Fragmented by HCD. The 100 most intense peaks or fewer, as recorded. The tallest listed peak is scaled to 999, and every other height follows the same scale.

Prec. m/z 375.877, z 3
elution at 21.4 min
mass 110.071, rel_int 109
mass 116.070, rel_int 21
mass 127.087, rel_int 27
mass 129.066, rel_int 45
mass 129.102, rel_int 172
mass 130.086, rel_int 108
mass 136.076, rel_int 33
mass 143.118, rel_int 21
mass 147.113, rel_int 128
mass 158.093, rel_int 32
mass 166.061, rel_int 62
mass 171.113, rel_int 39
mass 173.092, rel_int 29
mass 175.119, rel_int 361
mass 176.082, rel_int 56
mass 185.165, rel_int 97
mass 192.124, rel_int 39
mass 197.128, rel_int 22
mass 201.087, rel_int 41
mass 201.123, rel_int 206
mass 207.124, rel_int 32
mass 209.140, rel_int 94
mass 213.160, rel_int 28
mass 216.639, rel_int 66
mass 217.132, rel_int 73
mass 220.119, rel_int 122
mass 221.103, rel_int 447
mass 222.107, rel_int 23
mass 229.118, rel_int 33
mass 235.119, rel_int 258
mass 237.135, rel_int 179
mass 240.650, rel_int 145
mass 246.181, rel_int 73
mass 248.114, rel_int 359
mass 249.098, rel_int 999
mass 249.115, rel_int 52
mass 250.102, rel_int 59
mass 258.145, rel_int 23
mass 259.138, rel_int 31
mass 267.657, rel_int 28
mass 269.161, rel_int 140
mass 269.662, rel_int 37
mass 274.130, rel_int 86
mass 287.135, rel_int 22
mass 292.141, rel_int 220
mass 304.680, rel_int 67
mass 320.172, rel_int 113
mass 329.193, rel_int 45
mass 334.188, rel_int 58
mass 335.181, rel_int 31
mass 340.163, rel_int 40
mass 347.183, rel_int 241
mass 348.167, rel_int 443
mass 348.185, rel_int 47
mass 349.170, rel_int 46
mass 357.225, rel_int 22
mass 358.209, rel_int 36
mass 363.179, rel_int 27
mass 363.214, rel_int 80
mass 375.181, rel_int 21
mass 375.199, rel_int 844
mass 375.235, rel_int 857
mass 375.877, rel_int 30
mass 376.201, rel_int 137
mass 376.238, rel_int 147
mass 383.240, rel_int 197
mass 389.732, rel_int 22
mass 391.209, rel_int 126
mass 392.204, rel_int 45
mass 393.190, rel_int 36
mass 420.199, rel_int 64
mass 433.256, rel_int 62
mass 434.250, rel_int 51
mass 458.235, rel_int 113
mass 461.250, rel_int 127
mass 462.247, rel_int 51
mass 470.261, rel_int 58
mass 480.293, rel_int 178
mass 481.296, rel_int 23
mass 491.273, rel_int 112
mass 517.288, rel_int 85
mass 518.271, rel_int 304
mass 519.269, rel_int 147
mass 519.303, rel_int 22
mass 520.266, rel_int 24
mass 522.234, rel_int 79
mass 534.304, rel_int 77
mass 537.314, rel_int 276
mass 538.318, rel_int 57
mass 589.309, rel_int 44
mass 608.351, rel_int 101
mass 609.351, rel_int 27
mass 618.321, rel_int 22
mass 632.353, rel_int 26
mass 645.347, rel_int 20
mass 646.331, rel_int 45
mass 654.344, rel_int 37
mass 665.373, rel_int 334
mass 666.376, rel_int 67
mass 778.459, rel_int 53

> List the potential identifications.
(pyro)-QHVLGAGPHVK (prob. 99%)

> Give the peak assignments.
110.07 -> Imm-H | 129.07 -> internal GA | 129.10 -> y1-H2O | 130.09 -> y1-NH3 | 143.12 -> internal LG-CO | 147.11 -> y1 | 171.11 -> internal LG | 185.17 -> internal VL-CO | 192.12 -> y3^2 | 207.12 -> internal PH-CO | 209.14 -> internal HV-CO | 213.16 -> internal VL | 221.10 -> a2 | 222.11 -> a2+i | 235.12 -> internal PH | 237.14 -> internal HV | 240.65 -> y4^2 | 246.18 -> y2 | 249.10 -> b2 | 250.10 -> b2+i | 269.16 -> y5^2 | 269.66 -> y5^2+i | 292.14 -> internal GPH | 304.68 -> y6^2 | 320.17 -> a3 | 334.19 -> internal PHV | 348.17 -> b3 | 349.17 -> b3+i | 363.18 -> internal AGPH | 375.88 -> parent^3 | 383.24 -> y3 | 389.73 -> y8^2 | 391.21 -> internal GPHV | 433.26 -> a4 | 461.25 -> b4 | 480.29 -> y4 | 481.30 -> y4+i | 518.27 -> b5 | 537.31 -> y5 | 538.32 -> y5+i | 589.31 -> b6 | 608.35 -> y6 | 609.35 -> y6+i | 646.33 -> b7 | 665.37 -> y7 | 666.38 -> y7+i | 778.46 -> y8